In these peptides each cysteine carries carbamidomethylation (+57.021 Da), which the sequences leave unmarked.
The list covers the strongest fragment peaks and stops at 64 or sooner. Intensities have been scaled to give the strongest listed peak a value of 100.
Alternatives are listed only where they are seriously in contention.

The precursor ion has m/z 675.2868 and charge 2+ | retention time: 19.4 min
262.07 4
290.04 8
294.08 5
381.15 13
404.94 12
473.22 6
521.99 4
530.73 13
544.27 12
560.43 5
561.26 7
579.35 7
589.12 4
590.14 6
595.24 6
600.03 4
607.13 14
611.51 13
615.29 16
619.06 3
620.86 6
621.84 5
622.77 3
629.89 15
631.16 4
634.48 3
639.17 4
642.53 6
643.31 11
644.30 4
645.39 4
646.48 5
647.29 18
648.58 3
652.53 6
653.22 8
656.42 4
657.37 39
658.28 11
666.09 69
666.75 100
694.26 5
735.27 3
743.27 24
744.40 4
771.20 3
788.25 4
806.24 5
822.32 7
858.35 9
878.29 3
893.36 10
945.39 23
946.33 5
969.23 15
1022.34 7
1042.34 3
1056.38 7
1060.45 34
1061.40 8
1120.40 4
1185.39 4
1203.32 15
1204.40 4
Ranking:
1. CEDSDKAYSFK | 0.99
Mods: only the fixed ones
Formula: C57H84N14O22S
Calculated mass: 1348.5605 Da
Precursor mass error: -1.1 ppm
Matched intensity: 50%
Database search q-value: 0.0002
Precursor neutral mass: 1348.559 Da
Order taken from the database: none
Explained peaks:
ion	m/z
a2	262.07
b2	290.04
y2	294.08
y3	381.15
b3	404.94
y8++	473.22
y9++	530.73
y4	544.27
b5-H2O	589.12
y10++	595.24
b5	607.13
y5	615.29
p-H2O++	666.09
b6	735.27
y6	743.27
y6 13C	744.40
b7-H2O	788.25
b7	806.24
y7	858.35
y8	945.39
y8 13C	946.33
b8	969.23
y9-H2O	1042.34
b9	1056.38
y9	1060.45
y9 13C	1061.40
b10-H2O	1185.39
b10	1203.32
b10 13C	1204.40

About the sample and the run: Fragmentation was carried out by CID, with Orbitrap Fusion ETD as the instrument. Fragment masses are of low resolution, good to about 0.5 m/z. No biological sample was used; the peptides were synthesised.